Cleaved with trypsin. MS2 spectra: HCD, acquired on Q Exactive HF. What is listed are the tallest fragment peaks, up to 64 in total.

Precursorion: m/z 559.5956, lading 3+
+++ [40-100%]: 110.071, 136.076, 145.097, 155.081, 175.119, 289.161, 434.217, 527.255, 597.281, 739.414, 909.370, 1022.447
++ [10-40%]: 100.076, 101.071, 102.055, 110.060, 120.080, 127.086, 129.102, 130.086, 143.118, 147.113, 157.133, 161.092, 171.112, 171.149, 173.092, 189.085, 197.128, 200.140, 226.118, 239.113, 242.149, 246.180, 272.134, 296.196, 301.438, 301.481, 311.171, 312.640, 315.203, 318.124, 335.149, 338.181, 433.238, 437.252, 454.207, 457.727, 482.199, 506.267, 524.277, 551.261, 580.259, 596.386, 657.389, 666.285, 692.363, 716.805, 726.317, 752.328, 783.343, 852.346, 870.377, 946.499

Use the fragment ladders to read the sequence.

A neutral mass of 1675.765 Da follows from the precursor at m/z 559.5956 with charge 3+.

y ladder as read from the C-terminus, with water plus a proton (19.018) as the base:
y1 175.119: +156.101 = R
y2 335.149: +160.030 = C(+57.02)
y3 434.217: +99.068 = V
y4 597.281: +163.064 = Y
y5 726.317: +129.036 = E
y6 783.343: +57.026 = G
y7 870.377: +87.034 = S
From the last y ion up to MH+: 806.40 = a gap, left open

b series read N-terminus first; origin at a proton (1.007):
b? 338.181: +337.174 = a gap, left open
b? 437.252: +99.071 = V
b? 524.277: +87.025 = S
b? 692.363: +168.086 = a gap (could be A + P, in either order)

Between the cleavages of b 692.363 and y 870.377, by the precursor mass: 115.04 = D

That gives [gap 337.174]VS[gap 168.086]DSGEYVC(+57.02)R; these steps do not settle the rest.

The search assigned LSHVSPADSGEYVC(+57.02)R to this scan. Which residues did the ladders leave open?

Gap 337.174 -> LSH (337.175)
Gap 168.086 -> PA (168.090)
The whole peptide comes to 1675.762 Da, against 1675.765 measured.

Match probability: 99%
Ions assigned: 102.055 (Imm-E), 110.071 (Imm-H), 136.076 (Imm-Y), 175.119 (y1), 311.171 (b6(2+)), 318.124 (y2-NH3), 335.149 (y2), 338.181 (b3), 434.217 (y3), 437.252 (b4), 506.267 (b5-H2O), 524.277 (b5), 580.259 (y4-NH3), 597.281 (y4), 692.363 (b7), 726.317 (y5), 783.343 (y6), 870.377 (y7)